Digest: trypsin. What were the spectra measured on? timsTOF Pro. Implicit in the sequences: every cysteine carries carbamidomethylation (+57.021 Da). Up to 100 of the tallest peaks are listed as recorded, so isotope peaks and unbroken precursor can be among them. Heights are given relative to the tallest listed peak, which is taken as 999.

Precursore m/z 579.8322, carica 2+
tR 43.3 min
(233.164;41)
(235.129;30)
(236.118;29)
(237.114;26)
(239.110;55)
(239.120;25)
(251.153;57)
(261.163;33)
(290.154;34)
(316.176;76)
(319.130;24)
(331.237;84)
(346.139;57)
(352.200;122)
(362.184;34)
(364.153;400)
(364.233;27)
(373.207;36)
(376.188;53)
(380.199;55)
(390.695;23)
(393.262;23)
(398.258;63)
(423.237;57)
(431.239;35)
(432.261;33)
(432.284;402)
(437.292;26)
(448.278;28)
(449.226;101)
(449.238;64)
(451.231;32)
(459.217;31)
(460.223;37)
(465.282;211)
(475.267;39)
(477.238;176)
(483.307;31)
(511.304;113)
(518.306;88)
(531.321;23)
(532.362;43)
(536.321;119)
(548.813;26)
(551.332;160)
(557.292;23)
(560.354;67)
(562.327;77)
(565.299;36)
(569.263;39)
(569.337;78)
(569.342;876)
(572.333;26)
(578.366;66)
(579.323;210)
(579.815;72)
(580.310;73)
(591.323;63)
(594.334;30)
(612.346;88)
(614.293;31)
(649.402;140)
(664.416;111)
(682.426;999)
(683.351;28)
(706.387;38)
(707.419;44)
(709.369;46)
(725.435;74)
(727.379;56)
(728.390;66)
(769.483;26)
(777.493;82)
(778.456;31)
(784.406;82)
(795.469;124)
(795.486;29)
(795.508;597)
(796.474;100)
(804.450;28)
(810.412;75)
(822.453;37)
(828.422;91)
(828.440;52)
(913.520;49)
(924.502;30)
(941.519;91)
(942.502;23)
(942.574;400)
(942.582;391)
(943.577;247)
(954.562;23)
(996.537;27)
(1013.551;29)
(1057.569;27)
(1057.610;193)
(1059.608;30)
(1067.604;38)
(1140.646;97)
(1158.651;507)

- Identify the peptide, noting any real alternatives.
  {"TDFLIHTIAK": 0.99}

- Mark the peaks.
  331.24 y3, 432.28 y4, 569.34 y5, 682.43 y6, 795.51 y7, 398.26 y7++, 942.57 y8, 1057.61 y9, 364.15 b3, 477.24 b4, 727.38 b6, 828.42 b7, 941.52 b8, 551.33 y5-H2O, 664.42 y6-H2O, 777.49 y7-H2O, 346.14 b3-H2O, 459.22 b4-H2O, 709.37 b6-H2O, 810.41 b7-H2O, 449.24 a4, 913.52 a8, 1158.65 precursor, 352.20 internal-IHT, 364.23 internal-LIH, 376.19 internal-DFL, 423.24 internal-HTIA, 465.28 internal-LIHT, 511.30 internal-FLIH, 943.58 y8 iso1

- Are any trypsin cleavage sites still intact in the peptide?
  There are none.

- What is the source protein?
  AAA+ ATPase domain-containing protein (EDS130_LOCUS21941, A0A814RSU4, Adineta ricciae), residues 2701 to 2710; it is shared, with other genes numbering 19.

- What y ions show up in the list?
  y3, y4, y5, y6, y7, y8 and y9.